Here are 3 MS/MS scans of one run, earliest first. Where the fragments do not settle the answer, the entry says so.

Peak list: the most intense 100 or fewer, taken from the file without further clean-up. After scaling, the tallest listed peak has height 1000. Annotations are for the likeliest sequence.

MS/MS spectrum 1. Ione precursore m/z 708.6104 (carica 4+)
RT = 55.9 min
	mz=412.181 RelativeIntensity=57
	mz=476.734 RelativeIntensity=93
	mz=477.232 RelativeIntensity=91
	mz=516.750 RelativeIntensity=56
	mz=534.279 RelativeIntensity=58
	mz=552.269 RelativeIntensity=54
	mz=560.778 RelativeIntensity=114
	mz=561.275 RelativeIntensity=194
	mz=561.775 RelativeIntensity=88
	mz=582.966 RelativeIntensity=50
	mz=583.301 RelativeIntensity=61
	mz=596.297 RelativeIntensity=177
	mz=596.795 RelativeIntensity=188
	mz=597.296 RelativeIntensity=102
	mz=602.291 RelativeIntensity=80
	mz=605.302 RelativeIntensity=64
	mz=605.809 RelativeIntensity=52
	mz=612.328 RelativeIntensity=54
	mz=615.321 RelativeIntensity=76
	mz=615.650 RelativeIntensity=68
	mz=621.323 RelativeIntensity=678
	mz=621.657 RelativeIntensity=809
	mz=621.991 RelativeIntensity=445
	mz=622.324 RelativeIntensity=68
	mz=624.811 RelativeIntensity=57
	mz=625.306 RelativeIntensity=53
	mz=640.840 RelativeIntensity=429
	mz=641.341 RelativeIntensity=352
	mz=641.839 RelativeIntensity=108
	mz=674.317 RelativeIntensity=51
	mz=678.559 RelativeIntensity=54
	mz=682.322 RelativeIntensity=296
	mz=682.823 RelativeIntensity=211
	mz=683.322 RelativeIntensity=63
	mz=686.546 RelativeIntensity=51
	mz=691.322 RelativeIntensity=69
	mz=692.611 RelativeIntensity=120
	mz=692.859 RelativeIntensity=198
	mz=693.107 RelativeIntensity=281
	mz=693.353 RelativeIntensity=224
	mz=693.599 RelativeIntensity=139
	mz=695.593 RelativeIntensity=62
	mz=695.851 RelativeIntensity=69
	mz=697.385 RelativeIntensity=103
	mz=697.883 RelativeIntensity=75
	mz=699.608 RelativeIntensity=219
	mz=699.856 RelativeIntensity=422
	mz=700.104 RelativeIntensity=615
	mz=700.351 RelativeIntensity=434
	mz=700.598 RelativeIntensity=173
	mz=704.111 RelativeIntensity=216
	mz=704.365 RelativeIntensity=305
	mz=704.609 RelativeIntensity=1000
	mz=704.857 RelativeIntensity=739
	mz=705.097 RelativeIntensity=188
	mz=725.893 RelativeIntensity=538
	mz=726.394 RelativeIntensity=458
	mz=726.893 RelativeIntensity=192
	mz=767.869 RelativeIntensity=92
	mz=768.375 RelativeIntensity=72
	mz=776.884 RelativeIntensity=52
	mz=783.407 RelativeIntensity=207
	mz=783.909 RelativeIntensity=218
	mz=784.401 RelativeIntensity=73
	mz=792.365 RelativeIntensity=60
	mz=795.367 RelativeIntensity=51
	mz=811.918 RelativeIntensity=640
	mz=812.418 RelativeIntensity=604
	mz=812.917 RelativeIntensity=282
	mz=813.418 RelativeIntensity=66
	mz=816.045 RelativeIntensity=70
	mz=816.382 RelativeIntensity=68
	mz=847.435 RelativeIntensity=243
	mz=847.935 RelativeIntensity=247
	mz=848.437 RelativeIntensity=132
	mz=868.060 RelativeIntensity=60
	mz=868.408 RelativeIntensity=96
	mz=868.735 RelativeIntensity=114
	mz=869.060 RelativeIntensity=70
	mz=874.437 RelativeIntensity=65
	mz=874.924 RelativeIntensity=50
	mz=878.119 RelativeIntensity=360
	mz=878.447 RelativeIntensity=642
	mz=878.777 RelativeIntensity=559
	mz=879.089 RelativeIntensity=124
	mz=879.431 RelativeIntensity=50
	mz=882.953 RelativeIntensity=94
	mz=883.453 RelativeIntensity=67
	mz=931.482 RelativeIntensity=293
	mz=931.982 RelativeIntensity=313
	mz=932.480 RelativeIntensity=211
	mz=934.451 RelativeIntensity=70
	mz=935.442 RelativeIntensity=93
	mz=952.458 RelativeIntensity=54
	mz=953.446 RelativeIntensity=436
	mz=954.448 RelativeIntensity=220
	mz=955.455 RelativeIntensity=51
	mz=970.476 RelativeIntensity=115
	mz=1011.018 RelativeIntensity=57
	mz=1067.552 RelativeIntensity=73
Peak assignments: y5 (602.291), y10 (1067.552), y10(2+) (534.279), y11(2+) +R (612.328), y12(2+) +G (640.840), y13(2+) +L (697.385), y14(2+) +G (725.893), y15(2+) +D (783.407), y16(2+) +G (811.918), y17(2+) +A (847.435), y28(3+) (878.119), b11 (970.476), b14(2+) +PAA (605.302), b16(2+) +GD (691.322), b20(2+) (882.953), b21(2+) +P (931.482), b21(3+) (621.323), b9-17 (795.367), b11-18 (952.458), b11-17 (953.446), b11-18(2+) (476.734), b13-18(2+) (560.778), b13-17(2+) (561.275), b14-18(2+) (596.297), b14-17(2+) (596.795), b15-18(2+) (624.811), b16-18(2+) (682.322), b18-17(2+) (767.869), b20-17(2+) (874.437), precursor-18(4+) (704.111), precursor-17(4+) (704.365), int. PAAGD (412.181), b11-18(2+) 13C (477.232), b13-17(2+) 13C (561.775), b14-17(2+) 13C (597.296), b14(2+) 13C (605.809), b21(3+) 13C (621.657), b21(3+) 13C2 (621.991), b21(3+) 13C3 (622.324), y12(2+) 13C (641.341), y12(2+) 13C2 (641.839), b16-18(2+) 13C (682.823), b16-18(2+) 13C2 (683.322), y13(2+) 13C (697.883), y14(2+) 13C (726.394), y14(2+) 13C2 (726.893), b18-17(2+) 13C (768.375), y15(2+) 13C (783.909), y16(2+) 13C (812.418), y16(2+) 13C2 (812.917), y16(2+) 13C3 (813.418), y17(2+) 13C (847.935), y17(2+) 13C2 (848.437), y28(3+) 13C (878.447), y28(3+) 13C2 (878.777), b20(2+) 13C (883.453), b21(2+) 13C (931.982), b21(2+) 13C2 (932.480), b11-17 13C (954.448), b11-17 13C2 (955.455)
Peptide: QAGGGVRGEGTPAAGDGLGRPLGPTPS[Formyl]QSR - doubtful; QAGGGVRGEGTPAAGDGLGRPLGPTPSQS[Formyl]R - doubtful

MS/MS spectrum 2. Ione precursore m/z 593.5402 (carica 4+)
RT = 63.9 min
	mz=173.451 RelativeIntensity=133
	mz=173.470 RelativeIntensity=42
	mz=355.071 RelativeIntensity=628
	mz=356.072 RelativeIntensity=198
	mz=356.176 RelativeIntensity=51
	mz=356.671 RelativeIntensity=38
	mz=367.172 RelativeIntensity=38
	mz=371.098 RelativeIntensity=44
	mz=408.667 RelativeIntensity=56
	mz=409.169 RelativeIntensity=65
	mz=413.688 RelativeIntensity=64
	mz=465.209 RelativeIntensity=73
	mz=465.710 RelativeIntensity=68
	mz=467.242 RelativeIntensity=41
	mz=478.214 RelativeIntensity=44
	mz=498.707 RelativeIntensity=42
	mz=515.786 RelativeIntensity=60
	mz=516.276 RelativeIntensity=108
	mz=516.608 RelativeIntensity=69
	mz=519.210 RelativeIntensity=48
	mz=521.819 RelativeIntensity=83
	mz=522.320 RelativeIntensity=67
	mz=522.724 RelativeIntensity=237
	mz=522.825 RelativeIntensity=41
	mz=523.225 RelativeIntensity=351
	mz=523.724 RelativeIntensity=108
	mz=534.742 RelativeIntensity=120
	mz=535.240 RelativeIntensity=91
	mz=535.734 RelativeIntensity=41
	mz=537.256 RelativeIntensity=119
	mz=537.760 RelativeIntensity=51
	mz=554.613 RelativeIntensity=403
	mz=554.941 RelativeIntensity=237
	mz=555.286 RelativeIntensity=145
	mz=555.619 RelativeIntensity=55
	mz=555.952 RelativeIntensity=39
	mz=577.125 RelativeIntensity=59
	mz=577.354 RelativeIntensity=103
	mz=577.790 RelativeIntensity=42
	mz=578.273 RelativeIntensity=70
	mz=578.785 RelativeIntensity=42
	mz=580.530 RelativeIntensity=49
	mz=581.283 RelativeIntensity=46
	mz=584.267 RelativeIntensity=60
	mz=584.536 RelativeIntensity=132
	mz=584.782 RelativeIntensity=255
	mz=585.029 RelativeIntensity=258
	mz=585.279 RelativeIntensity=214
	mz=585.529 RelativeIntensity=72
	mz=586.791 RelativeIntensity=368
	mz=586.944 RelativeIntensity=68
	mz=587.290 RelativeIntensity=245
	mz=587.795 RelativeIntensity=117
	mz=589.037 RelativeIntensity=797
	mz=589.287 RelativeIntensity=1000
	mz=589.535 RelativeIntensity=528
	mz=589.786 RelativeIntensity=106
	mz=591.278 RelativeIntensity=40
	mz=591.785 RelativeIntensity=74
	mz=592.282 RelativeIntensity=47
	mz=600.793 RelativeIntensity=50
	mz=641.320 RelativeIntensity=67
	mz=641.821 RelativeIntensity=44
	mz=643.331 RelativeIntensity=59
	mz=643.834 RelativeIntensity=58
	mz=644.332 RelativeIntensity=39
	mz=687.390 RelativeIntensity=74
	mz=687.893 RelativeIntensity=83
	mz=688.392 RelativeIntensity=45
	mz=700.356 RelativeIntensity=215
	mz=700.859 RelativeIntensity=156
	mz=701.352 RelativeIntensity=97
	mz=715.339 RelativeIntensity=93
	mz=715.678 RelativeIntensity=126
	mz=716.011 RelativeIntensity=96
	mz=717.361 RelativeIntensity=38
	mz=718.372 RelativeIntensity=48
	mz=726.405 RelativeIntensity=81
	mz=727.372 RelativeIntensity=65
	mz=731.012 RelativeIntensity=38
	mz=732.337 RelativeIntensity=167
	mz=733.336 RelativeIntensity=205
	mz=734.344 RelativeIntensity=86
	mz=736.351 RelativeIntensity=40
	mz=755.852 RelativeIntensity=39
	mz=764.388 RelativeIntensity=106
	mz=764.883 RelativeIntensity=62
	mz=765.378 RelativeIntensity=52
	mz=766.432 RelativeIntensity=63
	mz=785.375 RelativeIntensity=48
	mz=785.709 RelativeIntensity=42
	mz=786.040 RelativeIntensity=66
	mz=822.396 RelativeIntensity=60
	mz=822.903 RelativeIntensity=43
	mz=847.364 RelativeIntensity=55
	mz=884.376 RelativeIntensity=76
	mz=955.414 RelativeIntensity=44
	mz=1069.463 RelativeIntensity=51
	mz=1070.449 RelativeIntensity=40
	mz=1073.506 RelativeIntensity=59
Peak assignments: y6 (727.372), y9 +C[Carbamidomethyl]SV (1073.506), y9(2+) (537.256), y10(2+) +V (586.791), y11(2+) +I (643.331), y12(2+) +N (700.356), y12(3+) (467.242), y14(2+) +GA (764.388), y19(3+) (715.339), y10-18(2+) (577.790), y10-17(2+) (578.273), b6-18(2+) (356.176), b6-17(2+) (356.671), b7-18(2+) (413.688), b8-17 (884.376), b9-17 (955.414), b9-17(2+) (478.214), b10-17 (1069.463), b10-18(2+) (534.742), b11-18(2+) (591.278), b11-17(2+) (591.785), b12-17(2+) (641.320), precursor-18(4+) (589.037), precursor-17(4+) (589.287), b10-18(2+) 13C (535.240), y9(2+) 13C (537.760), y10(2+) 13C (587.290), y10(2+) 13C2 (587.795), precursor-17(4+) 13C (589.535), precursor-17(4+) 13C2 (589.786), b11-17(2+) 13C (592.282), b12-17(2+) 13C (641.821), y11(2+) 13C (643.834), y11(2+) 13C2 (644.332), y12(2+) 13C (700.859), y19(3+) 13C (715.678), y19(3+) 13C2 (716.011), y14(2+) 13C (764.883)
Peptide: QVTREDDGANIVC[Carbamidomethyl]SVNHESLK - confident
PTMs: carbamidomethylation on C13
Monoisotopic mass: 2370.1234 Da
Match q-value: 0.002

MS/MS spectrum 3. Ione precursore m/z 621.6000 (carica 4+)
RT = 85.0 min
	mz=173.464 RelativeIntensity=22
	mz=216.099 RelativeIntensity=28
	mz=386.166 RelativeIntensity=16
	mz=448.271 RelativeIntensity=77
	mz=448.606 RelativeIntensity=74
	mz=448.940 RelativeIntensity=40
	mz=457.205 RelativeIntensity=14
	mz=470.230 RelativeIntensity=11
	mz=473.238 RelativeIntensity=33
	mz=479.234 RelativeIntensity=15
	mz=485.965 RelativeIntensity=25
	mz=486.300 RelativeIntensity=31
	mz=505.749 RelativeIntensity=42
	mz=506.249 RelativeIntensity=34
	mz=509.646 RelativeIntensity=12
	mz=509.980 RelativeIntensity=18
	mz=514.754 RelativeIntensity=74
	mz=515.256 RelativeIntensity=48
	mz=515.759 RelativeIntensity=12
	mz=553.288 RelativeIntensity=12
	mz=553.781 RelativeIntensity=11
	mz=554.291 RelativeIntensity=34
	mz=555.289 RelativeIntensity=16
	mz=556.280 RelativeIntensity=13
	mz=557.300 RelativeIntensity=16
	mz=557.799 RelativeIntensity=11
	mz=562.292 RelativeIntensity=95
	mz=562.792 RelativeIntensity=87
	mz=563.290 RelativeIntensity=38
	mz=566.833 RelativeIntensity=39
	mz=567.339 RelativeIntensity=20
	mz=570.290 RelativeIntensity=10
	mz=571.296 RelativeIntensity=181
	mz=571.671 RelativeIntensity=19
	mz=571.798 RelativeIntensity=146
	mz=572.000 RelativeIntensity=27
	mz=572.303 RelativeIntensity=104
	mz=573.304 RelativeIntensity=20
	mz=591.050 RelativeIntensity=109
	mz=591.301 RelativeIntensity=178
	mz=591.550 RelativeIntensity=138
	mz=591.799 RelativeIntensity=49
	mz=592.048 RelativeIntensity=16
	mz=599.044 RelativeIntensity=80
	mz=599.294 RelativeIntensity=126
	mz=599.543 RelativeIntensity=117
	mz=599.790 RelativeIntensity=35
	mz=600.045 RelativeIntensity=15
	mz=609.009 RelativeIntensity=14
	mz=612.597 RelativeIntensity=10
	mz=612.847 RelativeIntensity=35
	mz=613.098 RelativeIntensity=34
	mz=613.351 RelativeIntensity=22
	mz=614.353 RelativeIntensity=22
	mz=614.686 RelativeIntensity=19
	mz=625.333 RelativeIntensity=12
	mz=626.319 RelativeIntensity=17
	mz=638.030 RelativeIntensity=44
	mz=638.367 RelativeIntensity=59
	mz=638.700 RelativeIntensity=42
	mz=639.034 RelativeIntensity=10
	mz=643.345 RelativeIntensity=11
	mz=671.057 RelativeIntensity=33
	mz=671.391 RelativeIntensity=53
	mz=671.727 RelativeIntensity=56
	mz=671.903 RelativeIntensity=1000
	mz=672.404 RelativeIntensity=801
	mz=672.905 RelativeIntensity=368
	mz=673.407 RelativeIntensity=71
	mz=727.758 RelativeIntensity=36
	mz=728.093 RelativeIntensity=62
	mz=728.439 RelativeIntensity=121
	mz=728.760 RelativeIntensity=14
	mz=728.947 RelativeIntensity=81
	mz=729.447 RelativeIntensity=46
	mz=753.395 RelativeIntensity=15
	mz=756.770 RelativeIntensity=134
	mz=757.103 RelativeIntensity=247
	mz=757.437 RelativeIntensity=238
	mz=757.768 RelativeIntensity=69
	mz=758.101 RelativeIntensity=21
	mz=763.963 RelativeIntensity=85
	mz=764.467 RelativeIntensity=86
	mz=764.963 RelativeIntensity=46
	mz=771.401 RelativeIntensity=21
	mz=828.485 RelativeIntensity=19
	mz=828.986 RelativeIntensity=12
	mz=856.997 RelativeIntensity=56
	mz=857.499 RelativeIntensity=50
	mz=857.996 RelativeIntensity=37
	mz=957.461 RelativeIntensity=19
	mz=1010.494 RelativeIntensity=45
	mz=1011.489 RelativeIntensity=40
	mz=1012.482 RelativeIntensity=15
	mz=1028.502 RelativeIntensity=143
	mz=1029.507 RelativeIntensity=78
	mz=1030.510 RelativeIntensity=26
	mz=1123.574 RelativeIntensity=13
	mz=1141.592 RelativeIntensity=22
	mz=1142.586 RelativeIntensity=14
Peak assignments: y11(2+) (566.833), y13(2+) +PI (671.903), y13(3+) (448.271), y14(2+) +L (728.439), y14(3+) (485.965), y15(2+) +A (763.963), y15(3+) (509.646), y16(2+) +E (828.485), y17(2+) +G (856.997), y17(3+) (571.671), y19(3+) +AQ (638.030), y20(3+) +V (671.057), y22(3+) +GL (727.758), y23(3+) +S (756.770), b2 +NT (216.099), b5 +SGL (473.238), b7 +VA (643.345), b8 +Q (771.401), b10 +GE (957.461), b11 +A (1028.502), b12 +L (1141.592), b6-18 (554.291), b7-18 (625.333), b7-17 (626.319), b8-18 (753.395), b11-18 (1010.494), b12-18 (1123.574), int. AQGE (386.166), y13(3+) 13C (448.606), y13(3+) 13C2 (448.940), y14(3+) 13C (486.300), y15(3+) 13C (509.980), b6-18 13C (555.289), y11(2+) 13C (567.339), y17(3+) 13C (572.000), y19(3+) 13C (638.367), y19(3+) 13C2 (638.700), y19(3+) 13C3 (639.034), y20(3+) 13C (671.391), y20(3+) 13C2 (671.727), y13(2+) 13C (672.404), y13(2+) 13C2 (672.905), y13(2+) 13C3 (673.407), y22(3+) 13C (728.093), y14(2+) 13C (728.947), y14(2+) 13C2 (729.447), y23(3+) 13C (757.103), y23(3+) 13C2 (757.437), y23(3+) 13C3 (757.768), y15(2+) 13C (764.467), y15(2+) 13C2 (764.963), y16(2+) 13C (828.986), y17(2+) 13C (857.499), y17(2+) 13C2 (857.996), b11-18 13C (1011.489), b11 13C (1029.507), b11 13C2 (1030.510), b12 13C (1142.586)
Peptide: NTSGLVAQGEALPIPGAHRPGLVTK - fairly confident
PTMs: none
Monoisotopic mass: 2482.3656 Da
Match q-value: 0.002

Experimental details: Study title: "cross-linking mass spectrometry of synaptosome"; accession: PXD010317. Sample: Mus musculus. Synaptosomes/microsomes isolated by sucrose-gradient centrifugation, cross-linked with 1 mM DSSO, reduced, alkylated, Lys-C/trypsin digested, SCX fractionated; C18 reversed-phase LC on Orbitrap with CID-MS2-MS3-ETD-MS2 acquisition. Protein cleavage by trypsin. Setup: LTQ Orbitrap Elite, CID.